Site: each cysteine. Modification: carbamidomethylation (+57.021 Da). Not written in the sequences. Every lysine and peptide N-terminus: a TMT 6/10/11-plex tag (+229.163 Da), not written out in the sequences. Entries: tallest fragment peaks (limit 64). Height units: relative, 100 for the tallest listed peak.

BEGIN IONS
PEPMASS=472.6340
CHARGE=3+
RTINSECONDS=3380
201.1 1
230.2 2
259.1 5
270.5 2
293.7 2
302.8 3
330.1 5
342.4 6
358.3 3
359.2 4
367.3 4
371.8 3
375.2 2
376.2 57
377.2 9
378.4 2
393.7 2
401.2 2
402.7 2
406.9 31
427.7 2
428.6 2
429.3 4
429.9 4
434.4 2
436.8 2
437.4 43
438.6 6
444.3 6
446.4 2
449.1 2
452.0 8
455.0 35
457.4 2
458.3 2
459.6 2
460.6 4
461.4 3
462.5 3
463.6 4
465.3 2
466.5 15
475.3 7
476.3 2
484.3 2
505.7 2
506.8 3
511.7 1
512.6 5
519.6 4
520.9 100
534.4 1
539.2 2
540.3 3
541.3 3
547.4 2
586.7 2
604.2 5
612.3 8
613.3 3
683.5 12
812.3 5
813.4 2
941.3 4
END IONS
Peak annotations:
520.9  b8^2
376.2  y1
406.9  b6^2
466.5  precursor-H2O^3
683.5  b5
377.2  y1 M+1
612.3  b4
475.3  y2
604.2  y3
812.3  b6
941.3  b7
367.3  y4^2
613.3  b4 M+1
476.3  y2 M+1
813.4  b6 M+1
Proposed peptides:
1. VVLAAEEVK - 99%
Modifications: only the fixed ones
Formula: C59[13C]8H116N12[15N]2O18
Monoisotopic mass: 1414.8801 Da
Explained intensity: 55%
Cleavages seen: 5 of 8
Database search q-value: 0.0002
Source protein: Transport and Golgi organization protein 1 homolog (Mia3, Q8BI84)
Taxon: Mus musculus

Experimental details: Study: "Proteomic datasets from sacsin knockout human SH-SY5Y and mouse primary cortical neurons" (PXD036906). The biological source of the sample is Mus musculus. Peptides were produced with trypsin as the protease. The fragmentation method was CID. Fragments were measured at unit resolution, so match them within 0.5 m/z.